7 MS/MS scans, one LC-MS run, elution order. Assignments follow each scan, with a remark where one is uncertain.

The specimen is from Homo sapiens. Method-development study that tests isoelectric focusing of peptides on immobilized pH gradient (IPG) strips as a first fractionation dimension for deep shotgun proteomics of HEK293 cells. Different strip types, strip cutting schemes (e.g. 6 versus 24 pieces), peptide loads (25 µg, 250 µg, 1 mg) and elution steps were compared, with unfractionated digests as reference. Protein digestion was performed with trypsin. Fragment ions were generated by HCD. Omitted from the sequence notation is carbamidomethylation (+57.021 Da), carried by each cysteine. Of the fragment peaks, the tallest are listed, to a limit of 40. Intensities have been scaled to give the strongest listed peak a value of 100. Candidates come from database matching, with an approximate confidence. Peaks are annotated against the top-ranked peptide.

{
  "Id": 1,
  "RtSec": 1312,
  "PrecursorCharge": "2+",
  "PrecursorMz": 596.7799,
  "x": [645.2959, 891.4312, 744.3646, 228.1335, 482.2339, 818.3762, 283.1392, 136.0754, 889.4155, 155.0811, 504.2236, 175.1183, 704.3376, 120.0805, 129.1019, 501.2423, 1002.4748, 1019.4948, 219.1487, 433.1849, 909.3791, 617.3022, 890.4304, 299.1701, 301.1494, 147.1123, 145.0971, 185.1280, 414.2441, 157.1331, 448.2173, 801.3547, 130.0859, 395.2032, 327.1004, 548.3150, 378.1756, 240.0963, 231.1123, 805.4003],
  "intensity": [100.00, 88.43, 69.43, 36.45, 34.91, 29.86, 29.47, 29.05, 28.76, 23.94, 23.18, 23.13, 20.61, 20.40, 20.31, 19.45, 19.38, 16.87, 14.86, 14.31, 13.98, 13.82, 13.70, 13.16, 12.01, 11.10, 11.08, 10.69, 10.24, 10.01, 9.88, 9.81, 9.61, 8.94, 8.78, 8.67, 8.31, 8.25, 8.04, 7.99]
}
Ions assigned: 175.1183 = y1 +R; 395.2032 = y3 +YG; 482.2339 = y4 +S; 645.2959 = y5 +Y; 744.3646 = y6 +V; 891.4312 = y7 +F; 1019.4948 = y8 +Q; 301.1494 = b3 +ATQ; 448.2173 = b4 +F; 378.1756 = y3-NH3; 501.2423 = y8-H2O^2; 155.0811 = b2-H2O; 283.1392 = b3-H2O; 145.0971 = a2; 120.0805 = imm. F; 136.0754 = imm. Y
What it could be:
- ATQFVYSYGR isolated at M+1, fairly high, 90%
Monoisotopic mass: 1190.5720 Da

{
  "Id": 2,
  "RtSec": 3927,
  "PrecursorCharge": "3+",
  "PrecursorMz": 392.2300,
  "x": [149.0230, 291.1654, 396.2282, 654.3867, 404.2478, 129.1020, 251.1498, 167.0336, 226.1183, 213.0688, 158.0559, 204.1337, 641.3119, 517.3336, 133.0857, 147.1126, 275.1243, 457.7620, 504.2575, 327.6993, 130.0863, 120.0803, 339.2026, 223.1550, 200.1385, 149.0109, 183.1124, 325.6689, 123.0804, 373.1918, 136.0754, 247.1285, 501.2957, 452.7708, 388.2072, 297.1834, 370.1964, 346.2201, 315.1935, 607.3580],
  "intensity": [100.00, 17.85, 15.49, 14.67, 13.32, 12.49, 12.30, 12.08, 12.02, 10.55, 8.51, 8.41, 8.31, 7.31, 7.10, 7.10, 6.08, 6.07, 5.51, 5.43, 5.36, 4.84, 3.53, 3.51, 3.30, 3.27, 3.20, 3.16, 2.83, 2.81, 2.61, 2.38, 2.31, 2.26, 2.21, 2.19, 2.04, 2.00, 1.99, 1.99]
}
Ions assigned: 147.1126 = y1 +K; 204.1337 = y2 +G; 291.1654 = y3 +S; 404.2478 = y4 +L; 517.3336 = y5 +I; 654.3867 = y6 +H; 327.6993 = y6^2; 396.2282 = y7^2 +H; 452.7708 = y8^2 +L; 158.0559 = b1 +(carb)-N; 129.1020 = y1-H2O; 130.0863 = y1-NH3; 504.2575 = b4-NH3; 641.3119 = b5-NH3; 388.2072 = internal LHH
What it could be:
- (carb)-NLLHHILSGK, fairly high, 90%
Monoisotopic mass: 1173.6618 Da

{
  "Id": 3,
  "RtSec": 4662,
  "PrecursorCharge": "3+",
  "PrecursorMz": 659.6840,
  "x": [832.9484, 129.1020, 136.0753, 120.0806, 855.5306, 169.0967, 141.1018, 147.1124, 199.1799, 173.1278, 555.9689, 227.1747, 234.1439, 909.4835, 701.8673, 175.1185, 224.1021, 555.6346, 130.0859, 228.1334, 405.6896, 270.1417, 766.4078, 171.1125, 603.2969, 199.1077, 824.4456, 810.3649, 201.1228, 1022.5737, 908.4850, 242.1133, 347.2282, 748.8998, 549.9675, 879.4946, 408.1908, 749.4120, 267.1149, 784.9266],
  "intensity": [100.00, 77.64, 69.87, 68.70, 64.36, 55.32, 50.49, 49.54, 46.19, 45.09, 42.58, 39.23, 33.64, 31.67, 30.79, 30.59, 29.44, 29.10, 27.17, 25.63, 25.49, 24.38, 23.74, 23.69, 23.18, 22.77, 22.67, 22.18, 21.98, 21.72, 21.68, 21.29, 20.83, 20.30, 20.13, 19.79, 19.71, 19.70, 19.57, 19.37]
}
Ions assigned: 147.1124 = y1 +K; 234.1439 = y2 +S; 347.2282 = y3 +L; 855.5306 = y8; 748.8998 = y14^2; 832.9484 = y16^2 +PA; 555.6346 = y16^3; 242.1133 = b2 +(carb)-TP; 129.1020 = y1-H2O; 130.0859 = y1-NH3; 824.4456 = y16-NH3^2; 908.4850 = y18-NH3^2; 224.1021 = b2-H2O; 270.1417 = internal PAT; 555.9689 = y16^3 iso1
What it could be:
- (carb)-TPAPATTTSHNPLANILSK, fairly high, 90%
Monoisotopic mass: 1976.0327 Da

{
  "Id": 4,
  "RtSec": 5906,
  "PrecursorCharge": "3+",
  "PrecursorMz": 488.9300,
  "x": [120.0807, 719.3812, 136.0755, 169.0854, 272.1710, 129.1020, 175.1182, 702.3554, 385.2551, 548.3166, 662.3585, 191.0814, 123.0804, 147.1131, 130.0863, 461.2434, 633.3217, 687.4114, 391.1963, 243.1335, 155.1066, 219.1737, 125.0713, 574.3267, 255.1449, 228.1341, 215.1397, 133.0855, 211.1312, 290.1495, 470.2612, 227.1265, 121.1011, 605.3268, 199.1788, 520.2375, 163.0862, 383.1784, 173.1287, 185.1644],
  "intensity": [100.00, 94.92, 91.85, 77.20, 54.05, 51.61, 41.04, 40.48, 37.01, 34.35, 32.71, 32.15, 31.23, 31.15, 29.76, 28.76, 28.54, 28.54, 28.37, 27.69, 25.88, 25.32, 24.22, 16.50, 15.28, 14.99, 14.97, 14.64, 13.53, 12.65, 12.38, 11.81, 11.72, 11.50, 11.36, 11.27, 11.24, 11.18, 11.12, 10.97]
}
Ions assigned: 175.1182 = y1 +R; 272.1710 = y2 +P; 385.2551 = y3 +I; 548.3166 = y4 +Y; 662.3585 = y5 +N; 719.3812 = y6 +G; 243.1335 = b2 +LQ(deam); 470.2612 = b4 +LN; 633.3217 = b5 +Y; 255.1449 = y2-NH3; 702.3554 = y6-NH3; 215.1397 = a2; 605.3268 = a5; 228.1341 = internal LN; 391.1963 = internal LNY; 520.2375 = internal Q(deam)LNY; 136.0755 = imm. Y
What it could be:
- LQ(deam)LNYLGNYIPR, high, 98%
Monoisotopic mass: 1463.7773 Da

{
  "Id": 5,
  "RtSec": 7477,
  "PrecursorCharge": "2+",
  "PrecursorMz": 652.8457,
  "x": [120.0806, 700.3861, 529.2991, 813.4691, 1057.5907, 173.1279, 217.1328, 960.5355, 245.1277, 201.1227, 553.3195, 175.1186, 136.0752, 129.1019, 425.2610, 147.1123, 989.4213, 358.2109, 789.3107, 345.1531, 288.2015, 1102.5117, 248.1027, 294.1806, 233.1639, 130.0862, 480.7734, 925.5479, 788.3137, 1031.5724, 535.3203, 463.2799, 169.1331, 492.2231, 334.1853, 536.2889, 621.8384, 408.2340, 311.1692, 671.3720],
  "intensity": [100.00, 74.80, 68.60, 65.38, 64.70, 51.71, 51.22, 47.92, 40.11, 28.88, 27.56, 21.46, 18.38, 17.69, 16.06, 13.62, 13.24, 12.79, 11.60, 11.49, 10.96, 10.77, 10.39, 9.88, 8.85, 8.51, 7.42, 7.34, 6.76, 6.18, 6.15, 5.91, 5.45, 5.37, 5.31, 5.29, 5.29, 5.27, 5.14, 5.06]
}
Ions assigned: 175.1186 = y1 +R; 288.2015 = y2 +I; 425.2610 = y3 +H; 553.3195 = y4 +Q; 700.3861 = y5 +F; 813.4691 = y6 +L; 960.5355 = y7 +F; 480.7734 = y7^2; 1057.5907 = y8 +P; 529.2991 = y8^2; 248.1027 = b2 +(carb)-GF; 345.1531 = b3 +P; 492.2231 = b4 +F; 408.2340 = y3-NH3; 536.2889 = y4-NH3; 217.1328 = internal FP-CO; 245.1277 = internal FP; 358.2109 = internal PFL; 120.0806 = imm. F
What it could be:
- (carb)-GFPFLFQHIR, high, 99%
Monoisotopic mass: 1303.6826 Da

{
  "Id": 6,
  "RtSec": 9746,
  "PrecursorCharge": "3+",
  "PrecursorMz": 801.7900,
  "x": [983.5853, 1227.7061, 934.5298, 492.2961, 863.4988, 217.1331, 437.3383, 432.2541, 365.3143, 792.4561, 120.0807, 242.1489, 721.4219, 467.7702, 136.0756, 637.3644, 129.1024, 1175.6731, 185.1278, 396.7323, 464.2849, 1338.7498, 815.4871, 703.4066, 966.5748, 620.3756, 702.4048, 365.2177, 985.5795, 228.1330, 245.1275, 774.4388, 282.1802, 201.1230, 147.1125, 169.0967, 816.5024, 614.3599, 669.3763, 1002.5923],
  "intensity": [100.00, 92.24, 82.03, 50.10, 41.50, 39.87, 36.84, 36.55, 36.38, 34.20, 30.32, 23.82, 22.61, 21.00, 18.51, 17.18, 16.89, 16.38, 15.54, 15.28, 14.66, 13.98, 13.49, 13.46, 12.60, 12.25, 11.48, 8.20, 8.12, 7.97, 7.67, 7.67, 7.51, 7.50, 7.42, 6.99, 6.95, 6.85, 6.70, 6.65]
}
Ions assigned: 147.1125 = y1 +K; 702.4048 = y6; 815.4871 = y7 +L; 983.5853 = y9 +PA; 492.2961 = y9^2; 1227.7061 = y11 +PF; 614.3599 = y11^2; 721.4219 = b8; 792.4561 = b9 +A; 863.4988 = b10 +A; 934.5298 = b11 +A; 1175.6731 = b13 +LQ; 129.1024 = y1-H2O; 1338.7498 = y12-NH3; 669.3763 = y12-H2O^2; 703.4066 = b8-H2O; 774.4388 = b9-H2O; 169.0967 = internal PA; 185.1278 = internal AL; 201.1230 = internal IS; 217.1331 = internal PF-CO; 228.1330 = internal NI; 242.1489 = internal LQ; 245.1275 = internal PF; 282.1802 = internal PAL; 365.2177 = internal PPGL; 464.2849 = internal PPGLV; 637.3644 = internal PALQNI; 120.0807 = imm. F
What it could be:
- TPPGLVGVAAALQPFPALQNISLK isolated at M+1, low, 50%
- TPPGLVGVAAALQ(deam)PFPALQNISLK, very low, 35%

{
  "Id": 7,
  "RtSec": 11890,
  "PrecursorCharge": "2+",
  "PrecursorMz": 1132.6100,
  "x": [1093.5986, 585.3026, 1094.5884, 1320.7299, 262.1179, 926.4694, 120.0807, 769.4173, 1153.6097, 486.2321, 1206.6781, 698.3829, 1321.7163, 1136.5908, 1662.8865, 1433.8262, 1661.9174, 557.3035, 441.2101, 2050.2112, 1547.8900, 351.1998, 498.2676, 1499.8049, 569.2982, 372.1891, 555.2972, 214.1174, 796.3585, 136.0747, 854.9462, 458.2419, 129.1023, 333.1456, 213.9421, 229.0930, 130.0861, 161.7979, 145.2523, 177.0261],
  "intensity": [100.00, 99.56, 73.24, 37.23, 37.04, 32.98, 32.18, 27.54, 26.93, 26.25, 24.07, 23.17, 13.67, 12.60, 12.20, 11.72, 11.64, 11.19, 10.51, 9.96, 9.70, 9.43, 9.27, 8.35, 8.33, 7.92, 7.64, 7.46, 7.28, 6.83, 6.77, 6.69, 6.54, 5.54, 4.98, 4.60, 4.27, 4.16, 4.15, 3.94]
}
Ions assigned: 351.1998 = y3 +GFK; 498.2676 = y4 +F; 585.3026 = y5 +S; 698.3829 = y6 +L; 769.4173 = y7 +A; 1093.5986 = y10 +PQV; 1206.6781 = y11 +L; 1320.7299 = y12 +N; 1433.8262 = y13 +L; 1661.9174 = y15 +NN; 129.1023 = y1-H2O; 130.0861 = y1-NH3; 372.1891 = b3-NH3; 486.2321 = b4-NH3; 926.4694 = b8-NH3; 1153.6097 = b10-NH3; 214.1174 = internal NV; 229.0930 = internal NN; 262.1179 = internal FN; 120.0807 = imm. F
What it could be:
- QIFNVNNLNLPQVALSFGFK isolated at M+1, low, 45%
- QIFNVN(deam)NLNLPQVALSFGFK, very low, 25%
- Q(deam)IFNVNNLNLPQVALSFGFK, very low, 10%
- QIFNVNN(deam)LNLPQVALSFGFK, very low, 5%